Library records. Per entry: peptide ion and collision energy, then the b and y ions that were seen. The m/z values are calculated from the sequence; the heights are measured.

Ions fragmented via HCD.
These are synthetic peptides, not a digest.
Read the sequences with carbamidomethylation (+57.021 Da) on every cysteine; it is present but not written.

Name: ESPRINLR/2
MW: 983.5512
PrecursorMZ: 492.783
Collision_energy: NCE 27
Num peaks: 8
175.12 21 y1
217.08 5 b2
384.75 17 y6++
402.25 5 y3
428.26 100 y7++
515.33 8 y4
697.36 3 b6
810.45 14 b7

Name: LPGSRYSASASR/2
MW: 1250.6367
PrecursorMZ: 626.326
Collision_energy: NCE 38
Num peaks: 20
175.12 100 y1
211.14 10 b2
268.17 5 b3
333.19 8 y3
355.20 3 b4
420.22 12 y4
449.23 7 y8++
491.26 21 y5
492.75 11 y9++
511.30 12 b5
521.26 13 y10++
569.78 77 y11++
578.29 51 y6
674.36 3 b6
741.35 83 y7
832.43 8 b8
919.46 13 b9
990.50 21 b10
1041.51 5 y10
1077.53 25 b11

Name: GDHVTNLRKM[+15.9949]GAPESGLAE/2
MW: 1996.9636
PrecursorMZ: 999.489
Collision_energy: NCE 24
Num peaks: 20
310.11 6 b3
409.18 10 b4
476.24 2 y5
510.23 4 b5
624.27 2 b6
702.33 24 y7
737.36 6 b7
761.88 17 b14++
805.39 7 b15++
830.39 4 y9
833.90 5 b16++
844.94 2 y16++
890.44 33 b17++
893.46 5 b8
913.46 100 y17++
925.96 60 b18++
1021.55 5 b9
1168.59 5 b10
1296.65 18 b12
1589.80 4 y15

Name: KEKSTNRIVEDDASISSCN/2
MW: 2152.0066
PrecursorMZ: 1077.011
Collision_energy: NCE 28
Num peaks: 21
293.09 66 y2
380.12 26 y3
386.24 16 b3
467.16 48 y4
580.24 16 y5
650.85 9 b11++
667.27 17 y6
738.31 19 y7
743.88 19 b13++
787.39 61 b14++
843.94 87 b15++
887.45 88 b16++
930.97 49 b17++
948.44 37 y17++
957.55 10 b8
1010.98 100 b18++
1012.96 17 y18++
1056.62 25 b9
1185.66 17 b10
1300.69 20 b11
1415.71 18 b12

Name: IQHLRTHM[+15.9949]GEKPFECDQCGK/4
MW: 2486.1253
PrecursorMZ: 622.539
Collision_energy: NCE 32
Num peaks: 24
147.11 8 y1
204.13 12 y2
242.15 26 b2
364.16 13 y3
379.21 14 b3
443.75 5 b7++
492.22 13 y4
531.28 4 b13+++
545.78 12 b9++
570.73 23 y9++
610.30 7 b10++
634.77 4 y10++
665.95 16 y16+++
674.35 4 b11++
703.65 23 y17+++
727.81 6 y12++
749.33 100 y18+++
767.28 18 y6
781.01 4 b19+++
792.02 19 y19+++
801.32 7 y13++
896.32 16 y7
1043.39 10 y8
1140.44 29 y9

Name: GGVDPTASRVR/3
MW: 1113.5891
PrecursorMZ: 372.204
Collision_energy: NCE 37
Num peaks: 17
115.05 7 b2
175.12 20 y1
214.12 4 b3
215.65 1 y3++
259.16 2 y4++
274.19 5 y2
294.68 6 y5++
329.15 1 b4
345.21 15 y6++
393.73 100 y7++
430.29 1 y3
451.25 4 y8++
500.78 1 y9++
517.32 4 y4
588.36 8 y5
689.41 11 y6
786.46 1 y7

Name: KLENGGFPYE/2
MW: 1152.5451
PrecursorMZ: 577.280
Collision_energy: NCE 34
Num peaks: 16
148.06 40 y1
242.19 2 b2
271.65 1 b5++
300.16 2 b6++
311.12 30 y2
371.23 4 b3
373.70 1 b7++
408.18 45 y3
422.22 2 b8++
485.27 3 b4
542.29 2 b5
555.24 2 y4
599.31 18 b6
746.38 100 b7
843.44 3 b8
1006.50 7 b9

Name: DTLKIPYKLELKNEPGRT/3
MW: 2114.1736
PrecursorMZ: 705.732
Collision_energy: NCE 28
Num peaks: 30
120.07 5 y1
217.08 10 b2
330.17 5 b3
401.21 4 y7++
430.24 23 y4
457.76 8 y8++
458.26 12 b4
522.28 3 y9++
536.82 3 b9++
559.28 8 y5
571.34 30 b5
578.82 9 y10++
601.34 5 b10++
642.87 4 y11++
657.89 3 b11++
673.33 33 y6
721.93 12 b12++
724.40 2 y12++
772.93 100 y13++
778.96 3 b13++
801.42 13 y7
829.47 52 y14++
831.46 3 b7
843.48 13 b14++
893.51 23 y15++
914.51 10 y8
950.06 4 y16++
1043.55 5 y9
1156.63 3 y10
1201.68 3 b10